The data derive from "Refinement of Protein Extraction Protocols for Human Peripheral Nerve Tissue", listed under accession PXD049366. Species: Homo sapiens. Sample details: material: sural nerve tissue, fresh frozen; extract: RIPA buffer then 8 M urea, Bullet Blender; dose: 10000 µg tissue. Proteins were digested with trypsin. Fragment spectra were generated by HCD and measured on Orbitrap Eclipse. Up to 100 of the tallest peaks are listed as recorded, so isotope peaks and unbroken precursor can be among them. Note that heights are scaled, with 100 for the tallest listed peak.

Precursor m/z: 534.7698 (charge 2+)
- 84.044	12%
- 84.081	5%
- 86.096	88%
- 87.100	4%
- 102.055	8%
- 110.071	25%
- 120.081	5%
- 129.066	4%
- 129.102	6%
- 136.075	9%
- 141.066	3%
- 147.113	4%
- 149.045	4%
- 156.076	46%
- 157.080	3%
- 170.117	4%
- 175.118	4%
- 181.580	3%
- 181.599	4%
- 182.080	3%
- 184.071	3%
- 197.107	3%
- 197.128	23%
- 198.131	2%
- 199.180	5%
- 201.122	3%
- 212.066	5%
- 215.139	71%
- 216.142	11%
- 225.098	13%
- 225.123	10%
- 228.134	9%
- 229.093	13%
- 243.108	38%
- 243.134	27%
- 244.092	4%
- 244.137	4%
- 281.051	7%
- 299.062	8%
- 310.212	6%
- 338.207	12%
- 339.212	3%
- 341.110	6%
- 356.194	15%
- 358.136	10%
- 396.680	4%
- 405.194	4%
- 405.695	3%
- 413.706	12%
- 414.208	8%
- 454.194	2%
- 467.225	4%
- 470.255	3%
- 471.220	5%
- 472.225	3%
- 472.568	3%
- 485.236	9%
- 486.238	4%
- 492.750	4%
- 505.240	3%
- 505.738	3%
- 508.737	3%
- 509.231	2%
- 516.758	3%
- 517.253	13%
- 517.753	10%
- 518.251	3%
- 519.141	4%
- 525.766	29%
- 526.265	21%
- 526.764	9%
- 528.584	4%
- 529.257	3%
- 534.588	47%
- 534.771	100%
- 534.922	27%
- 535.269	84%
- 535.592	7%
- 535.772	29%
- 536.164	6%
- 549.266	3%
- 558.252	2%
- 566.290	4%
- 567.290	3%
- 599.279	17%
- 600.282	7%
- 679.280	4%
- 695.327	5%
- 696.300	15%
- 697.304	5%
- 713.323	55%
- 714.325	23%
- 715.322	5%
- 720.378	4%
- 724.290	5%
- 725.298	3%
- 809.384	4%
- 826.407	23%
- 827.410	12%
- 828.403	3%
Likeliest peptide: ELINNELSH
Conf.: 99%
Also possible: -
Theoretical neutral mass: 1067.5247 Da
Explained intensity: 75%
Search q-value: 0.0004
Measured neutral mass: 1067.525 Da
Peptide ends: one end was not made by the enzyme
What each peak is: 84.044 is immonium E-H2O, 86.096 is immonium L/I, 87.100 is immonium L/I isotope, 102.055 is a1, 110.071 is immonium H, 156.076 is y1, 157.080 is y1 isotope, 201.122 is int(LS), 215.139 is a2, 216.142 is a2 isotope, 225.098 is y2-H2O, 225.123 is b2-H2O, 228.134 is int(IN), 229.093 is int(NN), 243.108 is y2, 243.134 is b2, 244.092 is int(NE), 244.137 is b2 isotope, 338.207 is b3-H2O, 339.212 is b3-H2O isotope, 356.194 is y3, 358.136 is int(NNE), 405.194 is y7-NH3²⁺, 405.695 is y7-NH3²⁺ isotope, 413.706 is y7²⁺, 414.208 is y7²⁺ isotope, 467.225 is y4-H2O, 471.220 is int(INNE), 472.225 is int(INNE) isotope, 485.236 is y4, 486.238 is y4 isotope, 525.766 is precursor-H2O²⁺, 526.265 is precursor-H2O²⁺ isotope, 526.764 is precursor-H2O²⁺ 2nd isotope, 534.771 is precursor²⁺, 535.269 is precursor²⁺ isotope, 535.772 is precursor²⁺ 2nd isotope, 566.290 is b5-H2O, 567.290 is b5-H2O isotope, 599.279 is y5, 600.282 is y5 isotope, 696.300 is y6-NH3, 697.304 is y6-NH3 isotope, 713.323 is y6, 714.325 is y6 isotope, 715.322 is y6 2nd isotope, 809.384 is y7-NH3, 826.407 is y7, 827.410 is y7 isotope